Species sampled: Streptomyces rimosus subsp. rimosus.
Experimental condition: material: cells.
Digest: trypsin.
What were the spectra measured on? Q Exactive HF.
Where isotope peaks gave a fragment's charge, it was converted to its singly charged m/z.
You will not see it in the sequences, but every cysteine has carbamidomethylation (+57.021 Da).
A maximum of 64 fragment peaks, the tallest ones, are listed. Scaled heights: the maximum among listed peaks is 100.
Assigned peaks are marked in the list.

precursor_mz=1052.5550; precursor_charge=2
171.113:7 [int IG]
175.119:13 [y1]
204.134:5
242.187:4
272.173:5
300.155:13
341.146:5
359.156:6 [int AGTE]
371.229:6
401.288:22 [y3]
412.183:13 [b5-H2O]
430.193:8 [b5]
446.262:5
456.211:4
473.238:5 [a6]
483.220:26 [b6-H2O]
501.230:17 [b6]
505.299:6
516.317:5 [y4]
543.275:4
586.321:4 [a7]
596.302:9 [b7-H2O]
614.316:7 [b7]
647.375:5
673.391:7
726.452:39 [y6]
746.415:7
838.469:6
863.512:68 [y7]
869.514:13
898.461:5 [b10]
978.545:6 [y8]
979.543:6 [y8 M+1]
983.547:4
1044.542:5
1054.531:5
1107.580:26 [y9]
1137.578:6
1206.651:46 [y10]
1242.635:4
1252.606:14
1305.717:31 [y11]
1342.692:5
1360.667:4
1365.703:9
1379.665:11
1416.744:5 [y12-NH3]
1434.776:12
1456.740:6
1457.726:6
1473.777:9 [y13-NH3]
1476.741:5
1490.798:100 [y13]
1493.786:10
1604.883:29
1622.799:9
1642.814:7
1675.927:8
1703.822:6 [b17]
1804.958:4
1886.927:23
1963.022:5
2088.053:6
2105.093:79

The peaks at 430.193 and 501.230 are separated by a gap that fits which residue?
The difference is 71.037, which corresponds to alanine (A), residue mass 71.037.

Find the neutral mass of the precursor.
Neutral mass = 2 × (m/z − 1.00728) = 2103.095 Da.

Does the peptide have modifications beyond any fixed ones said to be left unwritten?
No, there is none to report.

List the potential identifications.
- AAGTEAIGQVVEDHPLDLLR (99%)

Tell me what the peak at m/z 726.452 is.
m/z: 726.452 | Ion: y6 | Description: the last 6 residues (PLDLLR), charge 1+

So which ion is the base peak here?
At m/z 1490.798: y13, corresponding to the last 13 residues (GQVVEDHPLDLLR), charge 1+.

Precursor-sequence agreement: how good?
Computed m/z 1052.5553, giving -0.3 ppm error.

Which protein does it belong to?
Indole-3-glycerol phosphate synthase (SRIMR7_08615, A0ABY3YXV2), residues 88 to 107.